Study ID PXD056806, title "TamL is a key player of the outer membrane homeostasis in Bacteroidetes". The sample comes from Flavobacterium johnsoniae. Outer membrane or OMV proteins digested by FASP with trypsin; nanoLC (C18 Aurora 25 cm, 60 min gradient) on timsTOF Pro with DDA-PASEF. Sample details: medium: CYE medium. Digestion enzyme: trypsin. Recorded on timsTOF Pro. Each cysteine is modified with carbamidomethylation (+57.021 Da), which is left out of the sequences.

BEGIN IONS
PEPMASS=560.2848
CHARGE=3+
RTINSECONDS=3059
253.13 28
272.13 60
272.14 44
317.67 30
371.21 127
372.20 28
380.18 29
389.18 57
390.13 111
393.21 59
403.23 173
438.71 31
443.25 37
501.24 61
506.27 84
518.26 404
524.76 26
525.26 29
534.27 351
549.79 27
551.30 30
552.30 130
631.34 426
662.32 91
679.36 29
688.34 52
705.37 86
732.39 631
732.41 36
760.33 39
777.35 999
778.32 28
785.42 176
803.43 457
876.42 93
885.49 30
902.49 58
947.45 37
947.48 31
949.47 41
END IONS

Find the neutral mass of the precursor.
M = (m/z − 1.00728) × 3 = 1677.833 Da.

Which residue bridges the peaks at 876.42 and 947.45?
Delta = 71.03; match: alanine (A) (residue mass 71.04).

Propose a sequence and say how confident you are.
RDVYQDVATIDVER
Reliability: confident

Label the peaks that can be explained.
272.14: b2, 371.21: b3, 380.18: b6-H2O 2+, 389.18: b6 2+, 393.21: y7-H2O 2+, 403.23: y3, 438.71: b7 2+, 501.24: y4-NH3, 506.27: a4, 518.26: y4, 524.76: b9 2+, 525.26: b9 2+ iso1, 534.27: b4, 631.34: y5, 662.32: b5, 688.34: b12 2+, 732.39: y6, 760.33: b6-NH3, 777.35: b6, 785.42: y7-H2O, 803.43: y7, 876.42: b7, 902.49: y8, 947.45: b8

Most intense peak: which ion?
Identity of m/z 777.35: b6 - the first 6 residues (RDVYQD), charge 1+.

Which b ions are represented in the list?
b2, b3, b4, b5, b6, b7, b8, b9 and b12.